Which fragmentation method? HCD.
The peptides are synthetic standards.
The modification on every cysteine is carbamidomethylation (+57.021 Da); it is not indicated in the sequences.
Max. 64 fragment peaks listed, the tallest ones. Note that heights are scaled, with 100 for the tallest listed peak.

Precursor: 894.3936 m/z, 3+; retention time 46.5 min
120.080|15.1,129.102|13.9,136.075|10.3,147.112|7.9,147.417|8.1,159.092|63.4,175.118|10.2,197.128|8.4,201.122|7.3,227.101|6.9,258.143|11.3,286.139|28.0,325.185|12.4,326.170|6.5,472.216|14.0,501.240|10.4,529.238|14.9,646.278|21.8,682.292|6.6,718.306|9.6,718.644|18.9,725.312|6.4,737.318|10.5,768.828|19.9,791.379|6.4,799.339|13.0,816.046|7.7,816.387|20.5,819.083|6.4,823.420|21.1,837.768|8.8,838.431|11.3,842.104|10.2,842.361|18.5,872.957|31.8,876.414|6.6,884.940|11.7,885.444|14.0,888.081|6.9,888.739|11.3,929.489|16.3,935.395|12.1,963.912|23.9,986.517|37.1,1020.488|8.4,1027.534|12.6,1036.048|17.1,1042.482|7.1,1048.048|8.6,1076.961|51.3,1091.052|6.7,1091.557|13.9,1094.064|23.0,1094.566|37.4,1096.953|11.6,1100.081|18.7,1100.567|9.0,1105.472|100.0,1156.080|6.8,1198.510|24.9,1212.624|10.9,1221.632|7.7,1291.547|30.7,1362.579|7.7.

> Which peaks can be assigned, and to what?
| m/z | ion |
|---|---|
| 147.112 | y1 +K |
| 791.379 | y7 |
| 1291.547 | y11 |
| 646.278 | y11²⁺ |
| 1362.579 | y12 +A |
| 725.312 | y13²⁺ +S |
| 768.828 | y14²⁺ +S |
| 842.361 | y15²⁺ +F |
| 935.395 | y16²⁺ +W |
| 963.912 | y17²⁺ +G |
| 1076.961 | y19²⁺ +PE |
| 1105.472 | y20²⁺ +G |
| 1198.510 | y21²⁺ +W |
| 799.339 | y21³⁺ |
| 286.139 | b3 +DGL |
| 472.216 | b4 +W |
| 529.238 | b5 +G |
| 129.102 | y1-H2O |
| 1096.953 | y20-NH3²⁺ |
| 737.318 | b7-H2O |
| 258.143 | a3 |
| 501.240 | a5 |
| 227.101 | internal PE |
| 120.080 | Imm-F |
| 159.092 | Imm-W |

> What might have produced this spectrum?
DGLWGPEGWFSSAPCENGGQCNKK
Confidence: 90%